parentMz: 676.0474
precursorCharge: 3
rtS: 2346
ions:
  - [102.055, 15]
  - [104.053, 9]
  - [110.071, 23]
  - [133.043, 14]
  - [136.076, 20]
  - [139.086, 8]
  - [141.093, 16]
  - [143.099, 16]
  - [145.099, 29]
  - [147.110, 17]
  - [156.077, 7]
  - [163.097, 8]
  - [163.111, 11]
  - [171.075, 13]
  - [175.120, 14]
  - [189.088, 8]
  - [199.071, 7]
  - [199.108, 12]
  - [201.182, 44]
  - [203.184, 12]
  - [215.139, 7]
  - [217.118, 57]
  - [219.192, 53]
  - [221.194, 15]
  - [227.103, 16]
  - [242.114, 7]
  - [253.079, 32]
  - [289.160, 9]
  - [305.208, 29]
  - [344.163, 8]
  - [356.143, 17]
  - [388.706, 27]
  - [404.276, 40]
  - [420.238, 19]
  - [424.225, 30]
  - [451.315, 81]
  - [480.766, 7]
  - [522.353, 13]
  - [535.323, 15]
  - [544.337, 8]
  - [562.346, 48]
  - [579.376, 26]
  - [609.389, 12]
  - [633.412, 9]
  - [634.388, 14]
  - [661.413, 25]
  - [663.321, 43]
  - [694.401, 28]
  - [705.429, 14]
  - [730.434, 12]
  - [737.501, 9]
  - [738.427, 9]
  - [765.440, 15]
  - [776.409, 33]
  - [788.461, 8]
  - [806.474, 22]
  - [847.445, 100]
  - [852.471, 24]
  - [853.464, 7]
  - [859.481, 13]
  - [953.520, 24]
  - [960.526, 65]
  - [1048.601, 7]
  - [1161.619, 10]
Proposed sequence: (+304.21)-DENLALITSADQK(+304.21)
Posterior probability: 99%
Theoretical neutral mass: 2025.1204 Da | Precursor mass error: +0.0 ppm | Intensity explained: 38% | Neutral mass: 2025.120 Da
Identified fragments:
b(5): 847.45
y(1): 451.32
b(6): 960.53
y(2)-NH3: 562.35
b(3): 663.32
b(4): 776.41
y(3): 694.40
y(2): 579.38
y(5): 852.47
y(6): 953.52
b(1): 420.24
imm(E): 102.06
y(4): 765.44
y(7)-H2O: 1048.60

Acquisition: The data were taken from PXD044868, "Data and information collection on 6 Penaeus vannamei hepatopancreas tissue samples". The sample was sourced from Penaeus vannamei. Conditions of this sample: material: hepatopancreas; treatment: white spot syndrome virus infection; time: 12 h post infection. The sample was digested using trypsin. Mass spectrometer: Q Exactive HF.